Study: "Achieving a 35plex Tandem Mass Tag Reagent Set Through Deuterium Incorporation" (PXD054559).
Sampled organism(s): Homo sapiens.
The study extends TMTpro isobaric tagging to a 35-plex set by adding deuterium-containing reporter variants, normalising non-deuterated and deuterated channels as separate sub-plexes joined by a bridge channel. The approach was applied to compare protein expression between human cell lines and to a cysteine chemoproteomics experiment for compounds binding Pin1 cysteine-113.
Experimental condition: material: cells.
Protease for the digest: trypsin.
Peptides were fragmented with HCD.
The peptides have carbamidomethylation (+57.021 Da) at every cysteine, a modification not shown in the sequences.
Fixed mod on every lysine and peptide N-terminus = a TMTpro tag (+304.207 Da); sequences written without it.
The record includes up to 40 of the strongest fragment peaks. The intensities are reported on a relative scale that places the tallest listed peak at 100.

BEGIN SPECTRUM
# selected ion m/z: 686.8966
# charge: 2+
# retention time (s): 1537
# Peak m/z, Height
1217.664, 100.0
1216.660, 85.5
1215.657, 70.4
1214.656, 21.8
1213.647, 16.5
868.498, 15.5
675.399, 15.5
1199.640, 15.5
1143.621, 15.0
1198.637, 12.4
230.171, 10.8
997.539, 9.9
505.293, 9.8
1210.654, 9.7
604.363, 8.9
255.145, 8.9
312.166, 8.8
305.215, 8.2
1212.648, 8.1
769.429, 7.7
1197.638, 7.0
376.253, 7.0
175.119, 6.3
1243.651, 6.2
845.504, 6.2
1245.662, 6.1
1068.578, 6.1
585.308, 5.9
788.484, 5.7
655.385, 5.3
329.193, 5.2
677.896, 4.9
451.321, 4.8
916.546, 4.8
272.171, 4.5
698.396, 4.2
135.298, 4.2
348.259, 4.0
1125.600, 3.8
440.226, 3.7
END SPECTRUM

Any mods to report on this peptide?
No modifications to list.

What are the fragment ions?
ion	m/z
y1 +R	175.12
y2 +P	272.17
y3 +G	329.19
y6 +GAQ	585.31
y7 +L	698.40
y8 +A	769.43
y9 +V	868.50
y10 +E	997.54
b1 +A	376.25
b2 +E	505.29
b3 +V	604.36
b4 +A	675.40
b5 +L	788.48
b6 +G	845.50
b7 +A	916.55
y2-NH3	255.15
y3-NH3	312.17
y4-NH3	440.23
a1	348.26
prec-H2O^2+	677.90
whole tag	305.22

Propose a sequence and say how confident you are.
  AEVALGAQGPR	high

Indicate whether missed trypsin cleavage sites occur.
None.